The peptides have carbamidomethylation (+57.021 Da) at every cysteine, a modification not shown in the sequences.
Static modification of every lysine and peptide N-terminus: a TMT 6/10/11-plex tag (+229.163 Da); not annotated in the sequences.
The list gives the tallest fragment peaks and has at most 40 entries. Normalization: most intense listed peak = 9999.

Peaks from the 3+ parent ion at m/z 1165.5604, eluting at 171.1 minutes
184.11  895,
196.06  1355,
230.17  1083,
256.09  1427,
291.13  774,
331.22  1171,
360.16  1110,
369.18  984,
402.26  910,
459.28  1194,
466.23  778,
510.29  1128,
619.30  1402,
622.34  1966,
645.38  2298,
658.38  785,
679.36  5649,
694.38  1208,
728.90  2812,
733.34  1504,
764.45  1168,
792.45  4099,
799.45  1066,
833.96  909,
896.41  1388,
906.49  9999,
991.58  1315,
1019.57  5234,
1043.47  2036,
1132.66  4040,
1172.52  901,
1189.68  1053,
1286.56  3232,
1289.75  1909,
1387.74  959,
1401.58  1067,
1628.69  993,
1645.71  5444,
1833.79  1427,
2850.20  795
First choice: TAGYGINILGM[Oxidation]DPLSTPFDNEFYNGLCNR - 0.99
Precursor error: +3.1 ppm
Intensity explained: 76%
Bonds covered: 19 of 28
From protein: Complement component C9 (C9, P02748)
Position in protein: 155-183
Species: Homo sapiens
Precursor neutral mass: 3493.659 Da
Residues the ladder does not order: M11-L14, S15-T16, P17-F18, G25-R29
Annotation:
184.11  895 "none",
196.06  1355 "none",
230.17  1083 "intact tag",
256.09  1427 "none",
291.13  774 "none",
331.22  1171 "b1",
360.16  1110 "internal-PFD",
369.18  984 "none",
402.26  910 "b2",
459.28  1194 "b3",
466.23  778 "none",
510.29  1128 "none",
619.30  1402 "y5",
622.34  1966 "b4",
645.38  2298 "none",
658.38  785 "none",
679.36  5649 "b5",
694.38  1208 "none",
728.90  2812 "none",
733.34  1504 "y6",
764.45  1168 "a6",
792.45  4099 "b6",
799.45  1066 "none",
833.96  909 "none",
896.41  1388 "y7",
906.49  9999 "b7",
991.58  1315 "a8",
1019.57  5234 "b8",
1043.47  2036 "y8",
1132.66  4040 "b9",
1172.52  901 "y9",
1189.68  1053 "b10",
1286.56  3232 "y10",
1289.75  1909 "none",
1387.74  959 "b12-CH4SO",
1401.58  1067 "y11",
1628.69  993 "y13-NH3",
1645.71  5444 "y13",
1833.79  1427 "y15",
2850.20  795 "none"

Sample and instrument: This one is from Homo sapiens. Recorded for this sample: material: lung tissue; clinical group: never-smoker lung adenocarcinoma without EGFR or ALK alteration; extract: tryptic peptides, high-pH reversed-phase fraction, global proteome; fraction: 9. Proteolysis: trypsin. Spectra were acquired by HCD fragmentation; the instrument was Q Exactive.